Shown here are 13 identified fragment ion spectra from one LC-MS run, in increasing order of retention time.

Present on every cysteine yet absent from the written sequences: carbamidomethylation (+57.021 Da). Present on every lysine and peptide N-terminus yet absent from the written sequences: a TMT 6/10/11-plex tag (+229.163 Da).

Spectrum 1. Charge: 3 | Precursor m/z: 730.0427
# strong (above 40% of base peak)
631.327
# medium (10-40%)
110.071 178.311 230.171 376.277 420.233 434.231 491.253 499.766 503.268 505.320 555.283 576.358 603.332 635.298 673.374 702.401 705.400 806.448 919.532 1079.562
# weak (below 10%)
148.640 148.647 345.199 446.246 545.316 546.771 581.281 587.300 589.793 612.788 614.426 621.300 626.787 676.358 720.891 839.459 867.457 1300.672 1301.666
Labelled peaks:
  110.071 immonium H
  230.171 cleaved tag
  345.199 b1
  376.277 y1
  434.231 b6++
  446.246 b2
  491.253 b7++
  505.320 y2
  545.316 b3
  546.771 b8-NH3++
  555.283 b8++
  576.358 y3
  626.787 b9-NH3++
  635.298 b9++
  673.374 b4
  705.400 y4
  806.448 y5
  839.459 a6
  867.457 b6
  919.532 y6
  1079.562 y7
Peptide call: DTVQGHNQCITEAEK
Confidence: 99%
Modified residues: only the fixed ones
Formula: C85[13C]8H152N24[15N]2O32S
Calculated monoisotopic mass: 2187.0996 Da
Intensity explained: 50%

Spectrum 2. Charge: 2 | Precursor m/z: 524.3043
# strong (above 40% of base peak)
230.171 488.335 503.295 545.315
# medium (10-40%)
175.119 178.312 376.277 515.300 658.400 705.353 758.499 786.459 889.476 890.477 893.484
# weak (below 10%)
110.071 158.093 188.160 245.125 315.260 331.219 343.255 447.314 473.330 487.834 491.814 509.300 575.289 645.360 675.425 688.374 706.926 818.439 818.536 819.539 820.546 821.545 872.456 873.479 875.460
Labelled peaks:
  158.093 y1-NH3
  175.119 y1
  230.171 cleaved tag
  245.125 y2-NH3
  315.260 a1
  343.255 b1
  503.295 y4
  515.300 p-H2O++
  545.315 b3
  658.400 b4
  705.353 y6
  786.459 b5
Peptide call: LSDLQSR
Confidence: 98%
Modified residues: only the fixed ones
Formula: C41[13C]4H79N12[15N]O15
Calculated monoisotopic mass: 1046.5923 Da
Intensity explained: 44%

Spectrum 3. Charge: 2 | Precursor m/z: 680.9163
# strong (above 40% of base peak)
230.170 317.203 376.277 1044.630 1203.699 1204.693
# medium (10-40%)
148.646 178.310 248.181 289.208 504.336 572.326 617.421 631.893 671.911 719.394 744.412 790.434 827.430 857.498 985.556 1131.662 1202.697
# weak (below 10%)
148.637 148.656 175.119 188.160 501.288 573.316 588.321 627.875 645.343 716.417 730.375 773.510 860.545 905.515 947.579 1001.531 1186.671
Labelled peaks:
  230.170 cleaved tag
  289.208 a1
  317.203 b1
  376.277 y1
  501.288 b3
  504.336 y2
  588.321 b4
  617.421 y3
  645.343 b5
  671.911 p-H2O++
  716.417 a6
  744.412 b6
  773.510 y5
  857.498 b7
  860.545 y6
  947.579 y7
  985.556 b8
  1044.630 y8
Peptide call: SPSSGVLQK
Confidence: 99%
Modified residues: only the fixed ones
Formula: C54[13C]8H107N13[15N]2O18
Calculated monoisotopic mass: 1359.8128 Da
Intensity explained: 57%

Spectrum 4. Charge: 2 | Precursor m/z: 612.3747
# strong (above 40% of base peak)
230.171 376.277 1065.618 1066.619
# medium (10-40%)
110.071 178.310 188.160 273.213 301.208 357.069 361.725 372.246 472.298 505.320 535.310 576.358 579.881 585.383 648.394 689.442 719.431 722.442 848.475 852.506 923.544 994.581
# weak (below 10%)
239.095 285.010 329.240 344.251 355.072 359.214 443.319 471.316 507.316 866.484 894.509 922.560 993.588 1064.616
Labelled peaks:
  230.171 cleaved tag
  273.213 a1
  301.208 b1
  344.251 a2
  372.246 b2
  376.277 y1
  505.320 y2
  507.316 a3
  535.310 b3
  576.358 y3
  648.394 b4
  689.442 y4
  719.431 b5
  848.475 b6
  852.506 y5
  923.544 y6
Peptide call: AAYLAEK
Confidence: 99%
Modified residues: only the fixed ones
Formula: C51[13C]8H96N10[15N]2O15
Calculated monoisotopic mass: 1222.7327 Da
Intensity explained: 56%

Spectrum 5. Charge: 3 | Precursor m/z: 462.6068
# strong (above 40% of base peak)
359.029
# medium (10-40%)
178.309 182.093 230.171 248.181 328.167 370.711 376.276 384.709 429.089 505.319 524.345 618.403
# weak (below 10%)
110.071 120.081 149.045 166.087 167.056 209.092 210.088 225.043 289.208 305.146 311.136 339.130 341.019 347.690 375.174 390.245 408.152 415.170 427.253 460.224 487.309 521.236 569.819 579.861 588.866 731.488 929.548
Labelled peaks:
  120.081 immonium F
  230.171 cleaved tag
  376.276 y1
  487.309 y2-H2O
  505.319 y2
  618.403 y3
  731.488 y4
Peptide call: DYFLLEK
Confidence: 85%
Modified residues: only the fixed ones
Formula: C61[13C]8H106N10[15N]2O17
Calculated monoisotopic mass: 1384.8008 Da
Intensity explained: 17%

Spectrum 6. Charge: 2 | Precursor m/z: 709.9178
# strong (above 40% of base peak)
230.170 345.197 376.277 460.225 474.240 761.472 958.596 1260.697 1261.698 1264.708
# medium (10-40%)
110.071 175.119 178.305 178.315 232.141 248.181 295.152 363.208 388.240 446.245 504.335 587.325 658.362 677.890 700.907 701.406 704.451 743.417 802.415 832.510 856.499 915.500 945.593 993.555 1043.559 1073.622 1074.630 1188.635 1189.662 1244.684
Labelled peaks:
  230.170 cleaved tag
  345.197 b1
  376.277 y1
  446.245 a2
  474.240 b2
  504.335 y2
  587.325 b3
  658.362 b4
  700.907 p-H2O++
  701.406 p-NH3++
  704.451 y4
  761.472 y5
  802.415 b6
  832.510 y6
  915.500 b7
  945.593 y7
  1043.559 b8
  1074.630 y8
Peptide call: DELAGSIQK
Confidence: 99%
Modified residues: only the fixed ones
Formula: C56[13C]8H109N13[15N]2O20
Calculated monoisotopic mass: 1417.8182 Da
Intensity explained: 46%

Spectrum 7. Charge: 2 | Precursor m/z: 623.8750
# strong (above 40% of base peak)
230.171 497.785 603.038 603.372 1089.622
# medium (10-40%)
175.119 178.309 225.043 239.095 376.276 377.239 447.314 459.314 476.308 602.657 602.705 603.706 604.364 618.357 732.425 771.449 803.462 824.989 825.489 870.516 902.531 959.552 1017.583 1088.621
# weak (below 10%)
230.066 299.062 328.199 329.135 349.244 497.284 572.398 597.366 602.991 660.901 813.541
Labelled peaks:
  175.119 y1
  230.171 cleaved tag
  328.199 y3-NH3
  349.244 a1
  377.239 b1
  476.308 b2
  604.364 b3
  732.425 b4
  771.449 y7
  803.462 b5
  870.516 y8
  902.531 b6
  959.552 b7
Peptide call: FVQQAVGLR
Confidence: 90%
Modified residues: only the fixed ones
Formula: C54[13C]4H96N15[15N]O14
Calculated monoisotopic mass: 1245.7396 Da
Intensity explained: 29%

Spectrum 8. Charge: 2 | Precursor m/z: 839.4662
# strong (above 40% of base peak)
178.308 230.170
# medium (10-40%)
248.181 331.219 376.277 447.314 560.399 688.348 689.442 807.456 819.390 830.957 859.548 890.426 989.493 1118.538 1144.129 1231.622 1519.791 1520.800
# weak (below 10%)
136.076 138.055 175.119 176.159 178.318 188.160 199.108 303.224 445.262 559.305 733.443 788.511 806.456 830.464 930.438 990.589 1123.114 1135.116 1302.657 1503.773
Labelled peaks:
  230.170 cleaved tag
  303.224 a1
  331.219 b1
  376.277 y1
  445.262 b2
  447.314 y2
  559.305 b3
  560.399 y3
  688.348 b4
  689.442 y4
  788.511 y5
  819.390 b5
  830.464 p-H2O++
  830.957 p-NH3++
  859.548 y6
  890.426 b6
  989.493 b7
  990.589 y7
  1118.538 b8
  1231.622 b9
  1302.657 b10
Peptide call: TNNEMAVELAK
Confidence: 99%
Modified residues: only the fixed ones
Formula: C66[13C]8H126N16[15N]2O23S
Calculated monoisotopic mass: 1676.9173 Da
Intensity explained: 61%

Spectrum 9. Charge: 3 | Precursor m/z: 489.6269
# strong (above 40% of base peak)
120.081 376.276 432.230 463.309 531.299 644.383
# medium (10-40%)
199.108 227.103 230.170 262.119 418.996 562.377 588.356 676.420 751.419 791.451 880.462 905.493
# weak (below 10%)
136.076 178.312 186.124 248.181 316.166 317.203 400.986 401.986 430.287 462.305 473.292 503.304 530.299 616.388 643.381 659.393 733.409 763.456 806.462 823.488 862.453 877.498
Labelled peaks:
  120.081 immonium F
  230.170 cleaved tag
  262.119 int(FN)
  317.203 b1
  376.276 y1
  432.230 b2
  463.309 y2
  503.304 a3
  531.299 b3
  562.377 y3
  616.388 a4
  644.383 b4
  659.393 y4-NH3
  676.420 y4
  763.456 a5
  791.451 b5
  806.462 y5-NH3
  823.488 y5
  877.498 a6
  905.493 b6
Peptide call: SDVIFNVSK
Confidence: 99%
Modified residues: only the fixed ones
Formula: C61[13C]8H113N13[15N]2O19
Calculated monoisotopic mass: 1465.8546 Da
Intensity explained: 78%

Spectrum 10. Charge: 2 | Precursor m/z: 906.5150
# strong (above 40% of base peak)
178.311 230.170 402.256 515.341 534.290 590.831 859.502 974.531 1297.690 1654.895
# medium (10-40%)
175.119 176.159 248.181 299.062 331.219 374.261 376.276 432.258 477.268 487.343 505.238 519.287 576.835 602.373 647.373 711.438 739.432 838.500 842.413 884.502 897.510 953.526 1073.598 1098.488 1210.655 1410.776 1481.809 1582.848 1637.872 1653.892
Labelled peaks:
  175.119 y1
  230.170 cleaved tag
  331.219 b1
  374.261 a2
  402.256 b2
  432.258 y4
  477.268 b7++
  487.343 a3
  515.341 b3
  519.287 y5
  534.290 b8++
  590.831 b9++
  602.373 b4
  647.373 b10++
  711.438 a5
  739.432 b5
  838.500 b6
  859.502 y8
  897.510 p-H2O++
  953.526 b7
  974.531 y9
  1073.598 y10
  1210.655 y11
  1297.690 y12
  1410.776 y13
  1481.809 y14
Peptide call: TALSHVDNLISGVTR
Confidence: 99%
Modified residues: only the fixed ones
Formula: C75[13C]4H135N22[15N]O25
Calculated monoisotopic mass: 1811.0104 Da
Intensity explained: 73%

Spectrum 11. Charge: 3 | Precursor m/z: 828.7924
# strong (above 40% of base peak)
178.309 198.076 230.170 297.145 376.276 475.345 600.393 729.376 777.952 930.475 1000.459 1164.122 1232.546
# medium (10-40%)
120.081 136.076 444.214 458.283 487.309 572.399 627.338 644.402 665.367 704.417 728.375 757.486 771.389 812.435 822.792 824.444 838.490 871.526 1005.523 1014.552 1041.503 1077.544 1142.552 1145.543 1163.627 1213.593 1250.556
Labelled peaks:
  120.081 immonium F
  230.170 cleaved tag
  376.276 y1
  458.283 b2
  475.345 y2
  704.417 y8++
  777.952 y9++
  822.792 p-H2O+++
  838.490 y5
  930.475 b7
  1005.523 b14++
  1077.544 b8
Peptide call: LDATANDFPKDTFDVK
Confidence: 90%
Modified residues: only the fixed ones
Formula: C104[13C]12H181N22[15N]3O34
Calculated monoisotopic mass: 2483.3516 Da
Intensity explained: 34%

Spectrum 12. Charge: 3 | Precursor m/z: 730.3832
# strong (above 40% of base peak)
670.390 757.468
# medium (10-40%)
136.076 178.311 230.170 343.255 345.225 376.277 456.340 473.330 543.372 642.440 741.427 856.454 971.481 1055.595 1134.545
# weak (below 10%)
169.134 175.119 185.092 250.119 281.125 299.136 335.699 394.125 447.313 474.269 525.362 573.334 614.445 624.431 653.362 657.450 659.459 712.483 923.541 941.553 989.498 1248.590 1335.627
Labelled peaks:
  136.076 immonium Y
  175.119 y1
  185.092 int(PS)
  230.170 cleaved tag
  281.125 int(PSN-H2O)
  299.136 int(PSN)
  335.699 y6++
  343.255 b1
  345.225 y3
  394.125 int(YDD)
  456.340 b2
  474.269 y4
  525.362 b3-H2O
  543.372 b3
  573.334 y5
  614.445 a4
  624.431 b4-H2O
  642.440 b4
  653.362 y6-NH3
  670.390 y6
  741.427 y7
  757.468 b5
  856.454 y8
  923.541 b7-H2O
  941.553 b7
  971.481 y9
  1055.595 b8
  1134.545 y10
  1248.590 y11
  1335.627 y12
Peptide call: LLSVDPSNYDDAPVEGIR
Confidence: 99%
Modified residues: only the fixed ones
Formula: C93[13C]4H154N23[15N]O33
Calculated monoisotopic mass: 2188.1215 Da
Intensity explained: 81%

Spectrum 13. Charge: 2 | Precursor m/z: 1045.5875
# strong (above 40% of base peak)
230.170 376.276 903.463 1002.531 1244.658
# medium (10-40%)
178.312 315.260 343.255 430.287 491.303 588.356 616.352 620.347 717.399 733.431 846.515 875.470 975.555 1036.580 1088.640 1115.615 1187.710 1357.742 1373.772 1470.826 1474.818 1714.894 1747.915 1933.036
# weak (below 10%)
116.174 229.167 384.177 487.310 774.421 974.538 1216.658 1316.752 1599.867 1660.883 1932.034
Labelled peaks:
  230.170 cleaved tag
  315.260 a1
  343.255 b1
  376.276 y1
  430.287 b2
  487.310 b3
  491.303 y2
  588.356 a4
  616.352 b4
  620.347 y3
  717.399 b5
  733.431 y4
  774.421 b6
  846.515 y5
  875.470 a7
  903.463 b7
  974.538 a8
  975.555 y6
  1002.531 b8
  1036.580 p-H2O++
  1088.640 y7
  1115.615 b9
  1187.710 y8
  1216.658 a10
  1244.658 b10
  1316.752 y9
  1357.742 b11
  1373.772 y10
  1470.826 b12
  1474.818 y11
  1599.867 b13
  1660.883 y13
  1714.894 b14
  1747.915 y14
Peptide call: ISGETGEVLELLEDK
Confidence: 99%
Modified residues: only the fixed ones
Formula: C86[13C]8H158N18[15N]2O32
Calculated monoisotopic mass: 2089.1560 Da
Intensity explained: 92%

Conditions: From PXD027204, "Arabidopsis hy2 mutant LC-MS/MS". Source species: Arabidopsis thaliana. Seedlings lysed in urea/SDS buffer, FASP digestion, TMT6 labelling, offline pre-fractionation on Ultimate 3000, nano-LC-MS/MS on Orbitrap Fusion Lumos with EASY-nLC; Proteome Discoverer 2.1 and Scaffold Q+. Experimental condition: strain: Col-4; material: seedlings; genotype: wild type; medium: half-strength Murashige and Skoog, 1% sucrose, agar; fraction: 5. Cleavage enzyme: trypsin. Mass spectrometer Orbitrap Fusion Lumos, fragmentation HCD.